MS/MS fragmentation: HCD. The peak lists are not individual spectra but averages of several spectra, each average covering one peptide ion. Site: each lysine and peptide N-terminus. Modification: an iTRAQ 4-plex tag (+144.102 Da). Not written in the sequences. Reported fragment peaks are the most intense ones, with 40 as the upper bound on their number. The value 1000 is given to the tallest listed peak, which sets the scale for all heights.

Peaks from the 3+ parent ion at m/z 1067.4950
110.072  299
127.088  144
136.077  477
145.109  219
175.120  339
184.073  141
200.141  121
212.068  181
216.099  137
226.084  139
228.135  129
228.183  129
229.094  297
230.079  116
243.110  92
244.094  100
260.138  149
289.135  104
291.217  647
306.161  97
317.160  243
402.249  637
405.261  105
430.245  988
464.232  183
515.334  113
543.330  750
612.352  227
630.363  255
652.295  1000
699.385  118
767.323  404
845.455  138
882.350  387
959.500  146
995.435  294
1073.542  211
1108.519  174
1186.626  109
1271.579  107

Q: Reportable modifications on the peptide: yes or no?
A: None.

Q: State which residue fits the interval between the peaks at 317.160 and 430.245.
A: The match is leucine or isoleucine (L/I): gap 113.085, residue mass 113.084.

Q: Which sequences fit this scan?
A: DGILSSQNNLQNNNGSEYLIDDGMGTMR
ID confidence: 0.99

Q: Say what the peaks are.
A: 136.077 imm(Y), 145.109 whole tag, 175.120 y1, 200.141 int NL-CO, 216.099 int SQ, 228.135 int NL, 229.094 int NN, 243.110 int QN, 260.138 b1, 289.135 y2-NH3, 306.161 y2, 317.160 b2, 402.249 a3, 430.245 b3, 464.232 y4, 515.334 a4, 543.330 b4, 612.352 b5-H2O, 630.363 b5, 652.295 y6, 699.385 b6-H2O, 767.323 y7, 845.455 b7, 882.350 y8, 959.500 b8, 995.435 y9, 1073.542 b9, 1108.519 y10, 1186.626 b10, 1271.579 y11

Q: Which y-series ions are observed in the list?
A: y1, y2, y4, y6, y7, y8, y9, y10 and y11.

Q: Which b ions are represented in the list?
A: b1, b2, b3, b4, b5, b7, b8, b9 and b10.

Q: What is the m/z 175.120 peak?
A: The peak at m/z 175.120 belongs to y1, i.e. the last residue (R), charge 1+.